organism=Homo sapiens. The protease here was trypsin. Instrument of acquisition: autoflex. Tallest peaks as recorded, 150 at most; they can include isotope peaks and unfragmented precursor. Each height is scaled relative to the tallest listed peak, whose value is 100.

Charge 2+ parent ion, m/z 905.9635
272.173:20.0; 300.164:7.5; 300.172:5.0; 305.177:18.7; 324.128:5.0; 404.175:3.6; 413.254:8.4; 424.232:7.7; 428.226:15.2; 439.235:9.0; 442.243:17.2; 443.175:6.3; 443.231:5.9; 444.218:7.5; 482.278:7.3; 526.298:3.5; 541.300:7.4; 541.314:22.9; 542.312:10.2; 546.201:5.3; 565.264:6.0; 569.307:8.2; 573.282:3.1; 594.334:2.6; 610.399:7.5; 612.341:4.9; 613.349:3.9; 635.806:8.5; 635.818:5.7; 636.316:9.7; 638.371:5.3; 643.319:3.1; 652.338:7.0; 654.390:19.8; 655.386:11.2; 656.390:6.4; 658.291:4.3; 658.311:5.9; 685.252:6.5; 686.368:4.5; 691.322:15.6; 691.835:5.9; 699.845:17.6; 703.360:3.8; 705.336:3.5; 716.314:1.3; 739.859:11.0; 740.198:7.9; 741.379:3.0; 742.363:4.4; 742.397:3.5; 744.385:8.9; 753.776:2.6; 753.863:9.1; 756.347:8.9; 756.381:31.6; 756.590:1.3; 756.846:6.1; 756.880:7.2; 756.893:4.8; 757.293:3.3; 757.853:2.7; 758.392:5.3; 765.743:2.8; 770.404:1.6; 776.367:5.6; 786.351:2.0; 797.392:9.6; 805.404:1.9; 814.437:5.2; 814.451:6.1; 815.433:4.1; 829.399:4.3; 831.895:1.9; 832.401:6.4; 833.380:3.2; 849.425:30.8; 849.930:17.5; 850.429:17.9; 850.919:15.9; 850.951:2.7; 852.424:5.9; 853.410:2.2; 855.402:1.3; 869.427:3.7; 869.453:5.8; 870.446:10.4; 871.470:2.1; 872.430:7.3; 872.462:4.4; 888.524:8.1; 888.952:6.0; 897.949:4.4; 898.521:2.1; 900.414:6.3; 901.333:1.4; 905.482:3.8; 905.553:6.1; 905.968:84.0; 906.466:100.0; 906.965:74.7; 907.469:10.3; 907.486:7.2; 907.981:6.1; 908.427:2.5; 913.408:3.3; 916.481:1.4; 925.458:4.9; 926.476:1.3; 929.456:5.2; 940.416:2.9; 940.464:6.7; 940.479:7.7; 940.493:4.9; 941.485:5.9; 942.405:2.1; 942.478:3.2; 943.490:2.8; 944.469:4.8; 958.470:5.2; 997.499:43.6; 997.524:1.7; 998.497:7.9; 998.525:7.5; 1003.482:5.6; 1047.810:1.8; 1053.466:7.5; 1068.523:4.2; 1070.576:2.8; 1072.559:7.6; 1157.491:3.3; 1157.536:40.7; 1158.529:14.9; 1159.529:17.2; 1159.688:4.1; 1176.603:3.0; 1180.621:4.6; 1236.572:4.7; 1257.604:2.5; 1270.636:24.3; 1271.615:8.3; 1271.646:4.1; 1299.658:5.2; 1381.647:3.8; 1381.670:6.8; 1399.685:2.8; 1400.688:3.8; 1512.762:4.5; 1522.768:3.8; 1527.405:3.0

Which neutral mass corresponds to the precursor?
The m/z less the proton mass (1.00728), all multiplied by 2, is 1809.912 Da.

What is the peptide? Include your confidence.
{"IWLQLC(+57.02)GAQEAVHSAK": "99%"}

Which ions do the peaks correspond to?
272.173,a2
300.172,b2
305.177,y3
413.254,b3
424.232,y4-H2O
428.226,int WLQ
442.243,y4
541.314,b4
542.312,b4 M+1
594.334,y6-H2O
612.341,y6
613.349,y6 M+1
635.818,y12²⁺
654.390,b5
691.322,y13-NH3²⁺
699.845,y13²⁺
741.379,y7
756.381,y14²⁺
756.880,y14²⁺ M+1
797.392,b14²⁺
814.437,b6
849.425,y15²⁺
849.930,y15²⁺ M+1
850.429,y15²⁺ M+2
852.424,y8-NH3
869.453,y8
905.968,parent²⁺
906.466,parent²⁺ M+1
906.965,parent²⁺ M+2
907.469,parent²⁺ M+3
925.458,b8-NH3
940.479,y9
941.485,y9 M+1
997.499,y10
998.497,y10 M+1
1157.536,y11
1270.636,b11
1271.646,b11 M+1
1381.647,y13-NH3

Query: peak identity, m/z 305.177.
m/z: 305.177 | Ion: y3 | Description: the last 3 residues (SAK), charge 1+

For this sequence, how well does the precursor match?
The calculated value is m/z 905.9671, and the resulting error is -3.9 ppm.